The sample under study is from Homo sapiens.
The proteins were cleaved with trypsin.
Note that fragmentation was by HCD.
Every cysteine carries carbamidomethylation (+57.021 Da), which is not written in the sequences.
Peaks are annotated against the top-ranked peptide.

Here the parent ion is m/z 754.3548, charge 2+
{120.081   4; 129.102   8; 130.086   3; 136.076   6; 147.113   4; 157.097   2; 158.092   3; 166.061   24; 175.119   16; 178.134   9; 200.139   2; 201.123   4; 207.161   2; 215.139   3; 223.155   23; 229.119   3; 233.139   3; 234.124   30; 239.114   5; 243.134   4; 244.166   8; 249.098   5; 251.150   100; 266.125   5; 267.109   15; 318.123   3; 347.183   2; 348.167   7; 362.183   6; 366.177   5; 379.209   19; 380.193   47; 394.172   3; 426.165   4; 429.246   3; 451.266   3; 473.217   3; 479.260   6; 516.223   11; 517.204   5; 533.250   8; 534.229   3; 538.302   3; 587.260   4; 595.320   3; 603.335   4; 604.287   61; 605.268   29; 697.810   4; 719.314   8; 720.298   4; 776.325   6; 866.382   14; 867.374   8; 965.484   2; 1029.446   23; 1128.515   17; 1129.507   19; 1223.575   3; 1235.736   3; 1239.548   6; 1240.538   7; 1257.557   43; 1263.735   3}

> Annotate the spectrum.
120.081 is imm. F | 136.076 is imm. Y | 158.092 is y1-NH3 | 175.119 is y1 | 201.123 is internal-Q[Deamidated]V-CO | 223.155 is a2 | 229.119 is internal-Q[Deamidated]V | 233.139 is b2-H2O | 239.114 is internal-HQ[Deamidated]-CO | 251.150 is b2 | 267.109 is internal-HQ[Deamidated] | 318.123 is y2-NH3 | 362.183 is b3-H2O | 366.177 is internal-HQ[Deamidated]V | 380.193 is b3 | 426.165 is internal-YFD | 451.266 is a4 | 479.260 is b4 | 516.223 is y4-NH3 | 533.250 is y4 | 587.260 is y5-NH3 | 604.287 is y5 | 697.810 is y11(2+) | 719.314 is y6 | 866.382 is y7 | 1029.446 is y8 | 1128.515 is y9 | 1239.548 is y10-H2O | 1240.538 is y10-NH3 | 1257.557 is y10

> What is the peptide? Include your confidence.
- LHQ[Deamidated]VYFDAPTCR (almost certain, 99%)

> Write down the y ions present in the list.
y1, y4, y5, y6, y7, y8, y9, y10 and y11.